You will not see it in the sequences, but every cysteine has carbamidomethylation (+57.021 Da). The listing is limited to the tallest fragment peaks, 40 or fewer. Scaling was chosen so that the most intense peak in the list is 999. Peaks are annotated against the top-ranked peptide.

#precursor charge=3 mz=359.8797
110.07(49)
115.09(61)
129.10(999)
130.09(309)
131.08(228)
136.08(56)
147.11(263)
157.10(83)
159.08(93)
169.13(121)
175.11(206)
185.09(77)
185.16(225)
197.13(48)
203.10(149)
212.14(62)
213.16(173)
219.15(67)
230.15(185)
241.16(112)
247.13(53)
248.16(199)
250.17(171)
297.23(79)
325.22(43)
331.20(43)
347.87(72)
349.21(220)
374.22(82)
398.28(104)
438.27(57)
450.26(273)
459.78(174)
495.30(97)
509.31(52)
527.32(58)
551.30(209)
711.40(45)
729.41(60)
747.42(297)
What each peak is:
* 147.11 = y1 +K
* 248.16 = y2 +T
* 349.21 = y3 +T
* 175.11 = y3^2
* 450.26 = y4 +T
* 551.30 = y5 +T
* 747.42 = y7 +PV
* 374.22 = y7^2
* 438.27 = y8^2 +K
* 203.10 = b2 +TT
* 331.20 = b3 +K
* 527.32 = b5 +PV
* 729.41 = b7 +TT
* 129.10 = y1-H2O
* 130.09 = y1-NH3
* 230.15 = y2-H2O
* 185.09 = b2-H2O
* 157.10 = b3-H2O^2
* 509.31 = b5-H2O
* 711.40 = b7-H2O
* 169.13 = int. PV-CO
* 197.13 = int. PV
* 325.22 = int. KPV
Candidate peptides: {"TTKPVTTTTK": "near certain"}
Chemical formula: C46H84N12O17
Calculated monoisotopic mass: 1076.6077 Da
Error: +8.8 ppm
Matched intensity: 68%
Cleavages seen: 7 of 9
Protein match: Collagen alpha-3(VI) chain (COL6A3, P12111)
Organism: Homo sapiens
Residues the ladder does not order: P4-V5

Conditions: The sample was taken from Homo sapiens. Sample conditions: material: cells; extract: HLA class I bound peptides (immunoprecipitation); method: Q Exactive. Ion dissociation was performed by HCD.